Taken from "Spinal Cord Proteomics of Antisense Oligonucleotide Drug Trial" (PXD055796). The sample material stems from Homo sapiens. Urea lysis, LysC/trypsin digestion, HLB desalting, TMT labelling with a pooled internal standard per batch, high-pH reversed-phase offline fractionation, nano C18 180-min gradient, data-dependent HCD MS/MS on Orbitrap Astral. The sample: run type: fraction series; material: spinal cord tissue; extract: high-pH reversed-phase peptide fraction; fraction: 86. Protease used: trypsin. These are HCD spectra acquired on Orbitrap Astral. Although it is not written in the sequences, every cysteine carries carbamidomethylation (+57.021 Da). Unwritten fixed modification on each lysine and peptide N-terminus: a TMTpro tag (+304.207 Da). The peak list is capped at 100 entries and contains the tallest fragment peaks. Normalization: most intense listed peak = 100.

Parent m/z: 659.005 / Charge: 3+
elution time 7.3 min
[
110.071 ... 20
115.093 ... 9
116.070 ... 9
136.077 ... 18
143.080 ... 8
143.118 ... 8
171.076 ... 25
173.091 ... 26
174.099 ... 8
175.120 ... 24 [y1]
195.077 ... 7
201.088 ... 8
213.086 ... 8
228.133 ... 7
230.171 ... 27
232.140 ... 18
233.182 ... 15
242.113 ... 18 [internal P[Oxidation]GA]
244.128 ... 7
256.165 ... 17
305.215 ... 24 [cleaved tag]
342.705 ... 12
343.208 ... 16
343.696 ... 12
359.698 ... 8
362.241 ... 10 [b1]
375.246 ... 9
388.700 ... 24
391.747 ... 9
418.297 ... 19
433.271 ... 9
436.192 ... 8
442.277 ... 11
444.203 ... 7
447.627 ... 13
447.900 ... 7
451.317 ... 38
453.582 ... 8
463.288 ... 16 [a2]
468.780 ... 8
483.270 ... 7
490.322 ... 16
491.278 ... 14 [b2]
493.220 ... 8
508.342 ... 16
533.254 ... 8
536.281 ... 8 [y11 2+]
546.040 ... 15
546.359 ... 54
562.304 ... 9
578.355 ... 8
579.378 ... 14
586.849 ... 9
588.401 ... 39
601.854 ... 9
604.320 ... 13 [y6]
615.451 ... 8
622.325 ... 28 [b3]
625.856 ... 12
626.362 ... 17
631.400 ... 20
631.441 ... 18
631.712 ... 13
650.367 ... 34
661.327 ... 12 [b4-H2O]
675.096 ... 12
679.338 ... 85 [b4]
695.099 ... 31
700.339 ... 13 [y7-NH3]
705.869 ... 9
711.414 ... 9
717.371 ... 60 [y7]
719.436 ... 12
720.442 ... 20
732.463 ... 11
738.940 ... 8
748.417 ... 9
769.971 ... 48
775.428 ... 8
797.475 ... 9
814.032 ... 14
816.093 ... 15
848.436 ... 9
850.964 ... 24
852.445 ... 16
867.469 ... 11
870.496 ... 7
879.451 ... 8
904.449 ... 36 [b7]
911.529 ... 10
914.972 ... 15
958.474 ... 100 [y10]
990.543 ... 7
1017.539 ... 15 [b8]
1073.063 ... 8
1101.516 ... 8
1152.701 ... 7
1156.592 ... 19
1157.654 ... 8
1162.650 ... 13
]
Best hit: GEMGPAGIP[Oxidation]GAP[Oxidation]GLMGAR (70%)
Neutral mass: 1973.993 Da